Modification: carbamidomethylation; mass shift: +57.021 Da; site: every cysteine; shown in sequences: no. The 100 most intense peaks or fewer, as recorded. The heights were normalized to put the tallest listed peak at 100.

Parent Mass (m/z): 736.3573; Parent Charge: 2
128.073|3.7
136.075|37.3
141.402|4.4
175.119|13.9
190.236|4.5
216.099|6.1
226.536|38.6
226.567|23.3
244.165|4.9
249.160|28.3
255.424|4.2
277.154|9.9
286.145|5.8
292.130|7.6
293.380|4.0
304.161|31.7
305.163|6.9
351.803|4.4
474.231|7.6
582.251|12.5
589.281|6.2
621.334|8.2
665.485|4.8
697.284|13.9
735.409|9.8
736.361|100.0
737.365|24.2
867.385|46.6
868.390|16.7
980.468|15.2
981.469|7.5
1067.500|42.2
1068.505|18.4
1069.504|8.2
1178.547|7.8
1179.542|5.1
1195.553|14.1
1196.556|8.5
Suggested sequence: IYQSLGLDYDER (prob. 0.99)
PTMs: none; Chemical formula: C65H98N16O23; Calculated monoisotopic mass: 1470.6991 Da; Error: +0.7 ppm; Intensity explained: 74%; Cleavages seen: 8 of 11; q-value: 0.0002; Neutral mass: 1470.700 Da
Annotated peaks:
* 175.119 = y1
* 304.161 = y2
* 582.251 = y4
* 697.284 = y5
* 867.385 = y7
* 980.468 = y8
* 1067.500 = y9
* 1195.553 = y10
* 277.154 = b2
* 589.281 = y10-H2O^2
* 474.231 = b4-H2O
* 249.160 = a2
* 736.361 = p^2
* 216.099 = internal-QS
* 292.130 = internal-YQ
* 136.075 = imm. Y
* 305.163 = y2 isotope
* 868.390 = y7 isotope
* 981.469 = y8 isotope
* 1068.505 = y9 isotope
* 1069.504 = y9 2nd isotope
* 1196.556 = y10 isotope

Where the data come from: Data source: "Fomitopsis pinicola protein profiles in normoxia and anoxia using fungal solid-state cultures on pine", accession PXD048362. Taxon: Fomitopsis pinicola. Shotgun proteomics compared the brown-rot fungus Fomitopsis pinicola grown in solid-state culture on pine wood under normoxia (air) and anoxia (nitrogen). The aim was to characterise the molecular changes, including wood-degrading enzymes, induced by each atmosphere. Proteolysis: trypsin. The mass spectrometer used for acquisition was Orbitrap Exploris 480.